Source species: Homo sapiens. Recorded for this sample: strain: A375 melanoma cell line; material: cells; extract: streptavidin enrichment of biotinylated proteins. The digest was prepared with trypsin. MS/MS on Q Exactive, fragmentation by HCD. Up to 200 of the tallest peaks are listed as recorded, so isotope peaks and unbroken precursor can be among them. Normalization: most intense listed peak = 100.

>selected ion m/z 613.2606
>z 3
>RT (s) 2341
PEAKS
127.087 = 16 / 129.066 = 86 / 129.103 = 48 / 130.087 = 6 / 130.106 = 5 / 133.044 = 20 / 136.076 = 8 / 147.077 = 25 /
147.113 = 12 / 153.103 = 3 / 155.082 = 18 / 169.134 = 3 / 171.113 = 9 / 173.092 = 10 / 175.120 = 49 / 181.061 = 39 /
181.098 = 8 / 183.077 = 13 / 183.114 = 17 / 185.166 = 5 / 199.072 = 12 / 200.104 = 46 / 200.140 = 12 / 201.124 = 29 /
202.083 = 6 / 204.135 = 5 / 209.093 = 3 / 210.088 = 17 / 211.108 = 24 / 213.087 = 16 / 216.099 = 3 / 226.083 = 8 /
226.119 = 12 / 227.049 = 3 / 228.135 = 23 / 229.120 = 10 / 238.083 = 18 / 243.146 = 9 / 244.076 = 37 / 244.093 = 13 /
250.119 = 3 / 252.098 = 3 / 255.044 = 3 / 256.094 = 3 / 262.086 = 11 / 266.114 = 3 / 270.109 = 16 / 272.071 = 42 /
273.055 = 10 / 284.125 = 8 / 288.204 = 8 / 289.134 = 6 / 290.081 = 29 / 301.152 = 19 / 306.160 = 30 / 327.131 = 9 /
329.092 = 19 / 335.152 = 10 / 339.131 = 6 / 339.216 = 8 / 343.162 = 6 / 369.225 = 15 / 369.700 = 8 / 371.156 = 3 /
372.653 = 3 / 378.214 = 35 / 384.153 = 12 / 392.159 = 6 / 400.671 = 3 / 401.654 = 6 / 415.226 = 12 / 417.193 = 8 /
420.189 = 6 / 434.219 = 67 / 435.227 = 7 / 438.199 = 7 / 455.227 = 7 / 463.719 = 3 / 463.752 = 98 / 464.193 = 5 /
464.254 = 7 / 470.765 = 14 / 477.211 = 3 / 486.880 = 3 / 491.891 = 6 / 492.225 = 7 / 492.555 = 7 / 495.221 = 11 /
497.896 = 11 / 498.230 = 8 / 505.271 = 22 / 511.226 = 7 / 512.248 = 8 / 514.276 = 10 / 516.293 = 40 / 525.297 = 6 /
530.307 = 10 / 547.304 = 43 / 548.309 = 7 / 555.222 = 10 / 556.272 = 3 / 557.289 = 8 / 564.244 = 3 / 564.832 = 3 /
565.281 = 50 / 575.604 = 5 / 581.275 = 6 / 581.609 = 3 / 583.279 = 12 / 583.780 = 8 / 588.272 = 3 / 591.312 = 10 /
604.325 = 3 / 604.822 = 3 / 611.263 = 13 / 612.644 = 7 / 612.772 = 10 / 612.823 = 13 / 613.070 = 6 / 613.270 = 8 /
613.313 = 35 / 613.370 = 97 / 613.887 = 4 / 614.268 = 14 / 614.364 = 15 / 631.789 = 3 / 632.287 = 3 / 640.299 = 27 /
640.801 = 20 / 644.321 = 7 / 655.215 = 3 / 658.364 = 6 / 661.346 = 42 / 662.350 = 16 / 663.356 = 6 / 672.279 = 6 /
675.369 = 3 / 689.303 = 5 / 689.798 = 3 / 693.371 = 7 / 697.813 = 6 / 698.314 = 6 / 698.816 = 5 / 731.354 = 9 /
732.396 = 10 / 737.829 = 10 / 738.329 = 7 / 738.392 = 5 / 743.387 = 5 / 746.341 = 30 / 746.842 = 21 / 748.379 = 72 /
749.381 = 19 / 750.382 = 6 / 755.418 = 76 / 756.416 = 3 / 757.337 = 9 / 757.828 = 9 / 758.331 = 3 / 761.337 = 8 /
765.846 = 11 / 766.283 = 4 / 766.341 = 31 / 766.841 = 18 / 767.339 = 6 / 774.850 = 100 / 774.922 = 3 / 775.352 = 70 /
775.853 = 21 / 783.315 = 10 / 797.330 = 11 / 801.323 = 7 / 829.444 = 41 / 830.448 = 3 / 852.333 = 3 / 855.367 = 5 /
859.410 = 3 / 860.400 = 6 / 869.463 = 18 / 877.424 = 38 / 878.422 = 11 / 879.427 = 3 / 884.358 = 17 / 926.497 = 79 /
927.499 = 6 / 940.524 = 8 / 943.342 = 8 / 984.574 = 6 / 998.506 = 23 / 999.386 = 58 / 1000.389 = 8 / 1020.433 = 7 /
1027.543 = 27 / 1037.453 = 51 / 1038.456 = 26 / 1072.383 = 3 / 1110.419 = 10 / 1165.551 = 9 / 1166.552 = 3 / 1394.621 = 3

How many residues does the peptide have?
Its length is 15 residues.

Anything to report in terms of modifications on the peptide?
Yes. To report: carbamidomethylation on C2 and carbamidomethylation on C8.

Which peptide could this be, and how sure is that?
EC(+57.02)GPDNKC(+57.02)ESNLQMR [very high, 99%]

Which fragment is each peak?
133.044 C(cam) immonium; 175.120 y1; 262.086 a2; 270.109 GPD internal; 272.071 b2-18; 289.134 y2-17; 290.081 b2; 306.160 y2; 327.131 PDN internal; 329.092 b3-18; 384.153 GPDN internal; 392.159 b7-18^2; 417.193 y3-17; 434.219 y3; 435.227 y3+i; 455.227 PDNK internal; 497.896 y12^3; 498.230 y12^3+i; 547.304 y4; 548.309 y4+i; 583.279 y9^2; 583.780 y9^2+i; 631.789 y10-17^2; 632.287 y10-17^2+i; 640.299 y10^2; 640.801 y10^2+i; 644.321 y5-17; 655.215 b6-18; 661.346 y5; 662.350 y5+i; 663.356 y5+2i; 689.303 y11-17^2; 697.813 y11^2; 698.314 y11^2+i; 698.816 y11^2+2i; 731.354 y6-17; 737.829 y12-17^2; 738.329 y12-17^2+i; 746.341 y12^2; 746.842 y12^2+i; 748.379 y6; 749.381 y6+i; 750.382 y6+2i; 765.846 y13-18^2; 766.341 y13-17^2; 766.841 y13-17^2+i; 767.339 y13-17^2+2i; 774.850 y13^2; 775.352 y13^2+i; 775.853 y13^2+2i; 783.315 b7-18; 801.323 b7; 859.410 y7-18; 860.400 y7-17; 877.424 y7; 878.422 y7+i; 879.427 y7+2i; 943.342 b8-18; 1020.433 y8-17; 1037.453 y8; 1038.456 y8+i; 1072.383 b9-18; 1165.551 y9; 1166.552 y9+i; 1394.621 y11